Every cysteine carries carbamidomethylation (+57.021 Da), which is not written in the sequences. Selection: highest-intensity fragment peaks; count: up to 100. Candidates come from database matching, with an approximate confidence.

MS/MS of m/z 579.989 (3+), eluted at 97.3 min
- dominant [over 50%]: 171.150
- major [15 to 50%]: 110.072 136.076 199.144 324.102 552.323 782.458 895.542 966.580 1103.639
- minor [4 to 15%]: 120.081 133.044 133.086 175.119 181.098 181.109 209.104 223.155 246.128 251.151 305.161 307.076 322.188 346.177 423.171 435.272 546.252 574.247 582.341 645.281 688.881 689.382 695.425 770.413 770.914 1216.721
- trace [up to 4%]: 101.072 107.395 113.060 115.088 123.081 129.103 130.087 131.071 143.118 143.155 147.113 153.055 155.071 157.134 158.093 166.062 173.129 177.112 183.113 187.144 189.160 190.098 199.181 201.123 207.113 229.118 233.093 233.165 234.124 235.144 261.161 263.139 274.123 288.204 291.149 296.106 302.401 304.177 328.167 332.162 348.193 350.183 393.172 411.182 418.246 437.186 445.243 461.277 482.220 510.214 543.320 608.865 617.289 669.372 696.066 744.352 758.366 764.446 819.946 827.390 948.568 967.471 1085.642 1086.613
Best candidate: VVYCIHALSLFLFR
P(correct): 99%
Next best: n/a
Chemical formula: C84H128N20O18S; Explained intensity: 82%; Backbone bonds with an ion: 13 of 13; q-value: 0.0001; Protein match: Ras GTPase-activating-like protein IQGAP3 (IQGAP3, Q86VI3); Location: 138-151; Organism: Homo sapiens
Peak assignments:
110.072  immonium H
120.081  immonium F
133.044  immonium C(cam)
136.076  immonium Y
158.093  y1-NH3
171.150  a2
173.129  int. LS-CO
175.119  y1
181.109  int. HA-CO
183.113  int. LS-H2O
199.144  b2
201.123  int. LS
209.104  int. HA
223.155  int. IH-CO
233.165  int. LF-CO
235.144  int. VY-CO
246.128  int. CI-CO
251.151  int. IH
261.161  int. LF
263.139  int. VY
274.123  int. CI
296.106  int. YC-CO
304.177  y2-H2O
305.161  y2-NH3
322.188  y2
324.102  int. YC
348.193  int. SLF
411.182  int. CIH
418.246  y3-NH3
423.171  int. VYC
435.272  y3
437.186  int. YCI
461.277  int. LSLF
482.220  int. CIHA
543.320  y9-H2O^2+
552.323  y9^2+
574.247  int. YCIH
582.341  y4
608.865  y10^2+
688.881  y11^2+
689.382  y11^2+ iso1
695.425  y5
764.446  y6-H2O
770.413  y12^2+
770.914  y12^2+ iso1
782.458  y6
819.946  y13^2+
895.542  y7
948.568  y8-H2O
966.580  y8
1086.613  y9-NH3
1103.639  y9
1216.721  y10

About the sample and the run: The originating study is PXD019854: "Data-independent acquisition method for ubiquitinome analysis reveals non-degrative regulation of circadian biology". Sample source (organism): Homo sapiens. The sample: strain: U2OS; material: cells; treatment: MG132 (proteasome inhibitor); dose: 10 µM; time: 4 h; medium: DMEM with 10% fetal bovine serum; extract: diGly (K-ε-GG) antibody enrichment; fraction: pool P2. Digestion of the proteins employed trypsin. The instrument was Q Exactive, and the fragmentation method was HCD.